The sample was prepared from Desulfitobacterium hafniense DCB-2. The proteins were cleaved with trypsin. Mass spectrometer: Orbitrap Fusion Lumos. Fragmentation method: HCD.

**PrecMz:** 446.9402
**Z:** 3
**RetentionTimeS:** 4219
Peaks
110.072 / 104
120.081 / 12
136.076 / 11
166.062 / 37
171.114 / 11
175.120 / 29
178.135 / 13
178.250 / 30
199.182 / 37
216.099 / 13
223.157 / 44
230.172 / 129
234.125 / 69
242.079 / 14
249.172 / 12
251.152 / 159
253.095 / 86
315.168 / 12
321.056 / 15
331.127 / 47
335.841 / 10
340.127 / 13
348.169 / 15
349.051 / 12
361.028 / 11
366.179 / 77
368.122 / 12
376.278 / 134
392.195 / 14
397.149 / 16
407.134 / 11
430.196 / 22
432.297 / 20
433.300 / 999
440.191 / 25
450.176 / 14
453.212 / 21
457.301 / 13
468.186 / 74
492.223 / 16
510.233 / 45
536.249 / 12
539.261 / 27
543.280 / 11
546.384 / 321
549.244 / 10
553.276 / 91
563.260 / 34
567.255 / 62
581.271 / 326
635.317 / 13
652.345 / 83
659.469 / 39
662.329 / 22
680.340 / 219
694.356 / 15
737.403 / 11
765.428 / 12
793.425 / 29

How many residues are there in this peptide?
It has 11 residues.

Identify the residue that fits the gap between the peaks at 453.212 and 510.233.
The two peaks differ by 57.021; this matches glycine (G), residue mass 57.021.

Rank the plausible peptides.
LHDSGAVLLGK[+229.1629] [confident]

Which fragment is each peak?
y1 = 376.278; y2 = 433.300; y3 = 546.384; y4 = 659.469; b2 = 251.152; b3 = 366.179; b4 = 453.212; b5 = 510.233; b6 = 581.271; b7 = 680.340; b8 = 793.425; b3-H2O = 348.169; b5-H2O = 492.223; b6-H2O = 563.260; b7-H2O = 662.329; a2 = 223.157; a6 = 553.276; a7 = 652.345; a8 = 765.428; internal AV = 171.114; internal SGA = 216.099; internal HD = 253.095; internal SGAV = 315.168; internal DSGA = 331.127; internal HDS = 340.127; internal HDSG = 397.149; immonium H = 110.072; whole tag = 230.172

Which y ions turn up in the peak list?
y1, y2, y3 and y4.

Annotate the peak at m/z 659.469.
The peak at m/z 659.469 is the ion y4, which here means the last 4 residues (LLGK), charge 1+.